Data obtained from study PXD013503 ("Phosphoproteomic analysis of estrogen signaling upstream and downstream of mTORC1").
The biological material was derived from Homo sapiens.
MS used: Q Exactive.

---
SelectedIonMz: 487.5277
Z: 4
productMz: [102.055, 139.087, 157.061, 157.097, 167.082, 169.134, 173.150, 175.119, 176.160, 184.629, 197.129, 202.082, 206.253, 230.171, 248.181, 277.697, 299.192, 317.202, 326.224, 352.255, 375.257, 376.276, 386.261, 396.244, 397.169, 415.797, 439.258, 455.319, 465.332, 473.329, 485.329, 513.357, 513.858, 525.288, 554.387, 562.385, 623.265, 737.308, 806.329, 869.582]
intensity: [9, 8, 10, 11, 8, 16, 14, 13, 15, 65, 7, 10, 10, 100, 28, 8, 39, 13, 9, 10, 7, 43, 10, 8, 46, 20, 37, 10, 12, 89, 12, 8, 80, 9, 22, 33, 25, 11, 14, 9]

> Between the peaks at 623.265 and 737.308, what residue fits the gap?
The difference is 114.043, which corresponds to asparagine (N), residue mass 114.043.

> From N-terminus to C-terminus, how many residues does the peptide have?
Residue count: 11.

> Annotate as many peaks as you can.
376.276 → y1 +K(+229.16)
473.329 → y2 +P
415.797 → y3^2 +K(+229.16)
465.332 → y4^2 +V
513.858 → y5^2 +P
562.385 → y6^2 +P
375.257 → y6^3
397.169 → b1 +(+229.16)-S(+79.97)
623.265 → b3 +PE
737.308 → b4 +N
455.319 → y2-18
396.244 → b2-98
525.288 → b3-98
806.329 → b5-18
169.134 → internal-PV-28
197.129 → internal-PV
202.082 → internal-NS
554.387 → internal-PVK(+229.16)
102.055 → E immonium
230.171 → cleaved tag

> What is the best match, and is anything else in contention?
(+229.16)-S(+79.97)PENSPPVK(+229.16)PK(+229.16)
Match probability: 99%